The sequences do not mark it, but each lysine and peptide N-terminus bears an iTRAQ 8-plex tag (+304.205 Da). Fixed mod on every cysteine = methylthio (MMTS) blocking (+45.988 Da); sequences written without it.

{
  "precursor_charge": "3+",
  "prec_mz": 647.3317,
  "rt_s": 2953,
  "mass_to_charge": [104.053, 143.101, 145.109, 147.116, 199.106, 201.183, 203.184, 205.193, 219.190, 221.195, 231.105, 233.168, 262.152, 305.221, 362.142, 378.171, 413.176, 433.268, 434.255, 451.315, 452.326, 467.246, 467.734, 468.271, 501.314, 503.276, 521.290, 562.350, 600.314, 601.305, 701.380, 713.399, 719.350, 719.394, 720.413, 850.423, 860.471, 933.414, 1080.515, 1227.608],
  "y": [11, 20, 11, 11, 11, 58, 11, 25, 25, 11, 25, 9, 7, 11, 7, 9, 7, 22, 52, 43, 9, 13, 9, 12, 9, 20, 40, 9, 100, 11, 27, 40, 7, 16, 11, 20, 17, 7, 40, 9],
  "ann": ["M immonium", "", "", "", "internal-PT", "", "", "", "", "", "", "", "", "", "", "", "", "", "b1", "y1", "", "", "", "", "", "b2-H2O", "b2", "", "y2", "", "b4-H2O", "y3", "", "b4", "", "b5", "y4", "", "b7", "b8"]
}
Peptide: ESPTMTEFLCK (firm, 99%)
Calculated mass: 1938.9715 Da
Explained intensity: 55%
Backbone bonds with an ion: 8 of 10
Order not fixed by the main ion series: P3-T4, T6-E7

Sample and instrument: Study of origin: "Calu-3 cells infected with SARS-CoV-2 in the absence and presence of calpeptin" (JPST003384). The sample is from Homo sapiens. Sample details: strain: Calu-3; material: cells. The enzyme used for digestion was trypsin. The peptides were measured on TripleTOF 5600.